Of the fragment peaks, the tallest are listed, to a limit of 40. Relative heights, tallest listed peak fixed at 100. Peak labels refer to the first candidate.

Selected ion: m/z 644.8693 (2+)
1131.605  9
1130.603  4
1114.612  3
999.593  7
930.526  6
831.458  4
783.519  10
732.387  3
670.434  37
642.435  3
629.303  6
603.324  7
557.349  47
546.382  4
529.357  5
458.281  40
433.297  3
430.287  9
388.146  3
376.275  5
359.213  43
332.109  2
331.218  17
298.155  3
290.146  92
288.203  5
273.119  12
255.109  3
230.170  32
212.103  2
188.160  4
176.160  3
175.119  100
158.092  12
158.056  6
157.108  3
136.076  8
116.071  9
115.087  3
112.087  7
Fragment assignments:
mz,ion
175.119,y1 +R
290.146,y2 +D
732.387,y6
831.458,y7 +V
930.526,y8 +V
359.213,b1 +[TMT6plex]-E
458.281,b2 +V
557.349,b3 +V
670.434,b4 +L
783.519,b5 +L
999.593,b7 +TD
1114.612,b8 +D
157.108,y1-H2O
158.092,y1-NH3
273.119,y2-NH3
388.146,y3-NH3
331.218,a1
430.287,a2
529.357,a3
642.435,a4
332.109,TDD internal
112.087,imm R-NH3
230.170,tag ion
Peptide candidates:
1. [TMT6plex]-EVVLLTDDR (high)
Molecular formula: C53[13C]4H98N13[15N]O19 | Monoisotopic mass: 1287.7237 Da | Error: +0.3 ppm | Intensity explained: 86% | Source protein: Telomerase-binding protein EST1A (Smg6, P61406) | Residues: 1384-1392 | Protein's organism: Mus musculus

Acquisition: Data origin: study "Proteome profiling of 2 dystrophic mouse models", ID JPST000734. Origin (species): Mus musculus. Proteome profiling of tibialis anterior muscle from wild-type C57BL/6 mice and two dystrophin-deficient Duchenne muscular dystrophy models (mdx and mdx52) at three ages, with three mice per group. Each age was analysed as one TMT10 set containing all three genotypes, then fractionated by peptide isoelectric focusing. Proteins were proteolysed with trypsin. These are HCD spectra acquired on Q Exactive.